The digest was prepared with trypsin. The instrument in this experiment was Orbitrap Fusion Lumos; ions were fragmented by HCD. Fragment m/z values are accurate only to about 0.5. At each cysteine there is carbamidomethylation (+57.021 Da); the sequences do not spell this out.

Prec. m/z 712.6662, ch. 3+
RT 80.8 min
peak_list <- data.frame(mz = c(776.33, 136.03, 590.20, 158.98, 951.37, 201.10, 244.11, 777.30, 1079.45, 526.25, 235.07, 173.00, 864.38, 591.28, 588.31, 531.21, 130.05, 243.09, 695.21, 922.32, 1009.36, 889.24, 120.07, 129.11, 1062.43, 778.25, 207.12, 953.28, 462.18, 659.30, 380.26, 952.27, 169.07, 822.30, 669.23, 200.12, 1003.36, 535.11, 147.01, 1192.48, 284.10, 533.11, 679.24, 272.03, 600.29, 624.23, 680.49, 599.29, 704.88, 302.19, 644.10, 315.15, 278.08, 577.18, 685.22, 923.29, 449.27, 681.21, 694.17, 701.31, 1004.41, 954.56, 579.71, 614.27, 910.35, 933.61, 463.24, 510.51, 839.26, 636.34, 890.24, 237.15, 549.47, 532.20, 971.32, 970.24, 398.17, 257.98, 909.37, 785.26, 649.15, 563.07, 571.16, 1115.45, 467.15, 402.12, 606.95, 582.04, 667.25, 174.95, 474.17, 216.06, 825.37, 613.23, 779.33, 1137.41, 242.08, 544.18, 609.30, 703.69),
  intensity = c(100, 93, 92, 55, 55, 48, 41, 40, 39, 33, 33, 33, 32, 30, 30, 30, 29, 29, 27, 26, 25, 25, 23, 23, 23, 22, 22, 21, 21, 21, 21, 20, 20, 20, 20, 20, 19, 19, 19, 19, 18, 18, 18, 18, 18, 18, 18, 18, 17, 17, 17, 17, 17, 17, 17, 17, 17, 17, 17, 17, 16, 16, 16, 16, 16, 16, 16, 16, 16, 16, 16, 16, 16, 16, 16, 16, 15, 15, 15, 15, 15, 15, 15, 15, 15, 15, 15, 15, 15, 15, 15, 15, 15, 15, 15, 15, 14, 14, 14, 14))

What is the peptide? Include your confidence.
  AETYGYDGLYNIWGAM(ox)APK - 99%

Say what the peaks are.
130.05,y_1-NH3
136.03,immonium Y
147.01,y_1
158.98,immonium W
173.00,a_2
201.10,b_2
244.11,y_2
284.10,b_3-H2O
302.19,b_3
315.15,y_3
462.18,y_4
533.11,y_5
590.20,y_6
591.28,y_6 M+1
624.23,b_11++
667.25,b_6-H2O
685.22,b_6
776.33,y_7
777.30,y_7 M+1
839.26,b_8-H2O
889.24,y_8
890.24,y_8 M+1
970.24,b_9
1003.36,y_9

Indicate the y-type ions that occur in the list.
y1, y2, y3, y4, y5, y6, y7, y8 and y9.